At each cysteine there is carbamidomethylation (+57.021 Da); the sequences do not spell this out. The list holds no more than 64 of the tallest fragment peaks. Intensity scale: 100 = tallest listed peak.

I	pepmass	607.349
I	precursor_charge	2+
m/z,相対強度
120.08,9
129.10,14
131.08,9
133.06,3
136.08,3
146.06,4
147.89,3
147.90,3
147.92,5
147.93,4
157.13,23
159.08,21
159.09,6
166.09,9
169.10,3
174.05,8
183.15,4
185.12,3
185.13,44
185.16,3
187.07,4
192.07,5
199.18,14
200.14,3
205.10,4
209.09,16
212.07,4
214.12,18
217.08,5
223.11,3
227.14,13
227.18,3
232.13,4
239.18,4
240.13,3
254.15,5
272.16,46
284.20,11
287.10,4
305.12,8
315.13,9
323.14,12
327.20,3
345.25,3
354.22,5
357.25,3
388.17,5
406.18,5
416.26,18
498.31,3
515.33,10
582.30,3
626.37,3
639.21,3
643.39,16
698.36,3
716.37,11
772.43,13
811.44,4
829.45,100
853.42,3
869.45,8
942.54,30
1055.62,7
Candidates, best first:
* SALIGEQVGARL, 0.99
Mods: none
Elemental formula: C52H92N16O17
Matched intensity: 61%
Taxon: Caenorhabditis elegans
Measured neutral mass: 1212.683 Da
Labelled peaks: 131.08 [a2], 157.13 [internal-AL-CO], 159.08 [b2], 185.13 [internal-AL], 187.07 [internal-GE], 199.18 [internal-LI-CO], 227.18 [internal-LI], 254.15 [b3-H2O], 272.16 [b3], 284.20 [internal-LIG], 315.13 [internal-GEQ], 416.26 [y4], 498.31 [y5-NH3], 515.33 [y5], 626.37 [y6-NH3], 643.39 [y6], 772.43 [y7], 811.44 [y8-H2O], 829.45 [y8], 942.54 [y9], 1055.62 [y10]

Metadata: The sample material stems from Caenorhabditis elegans. Proteins were proteolysed with chymotrypsin.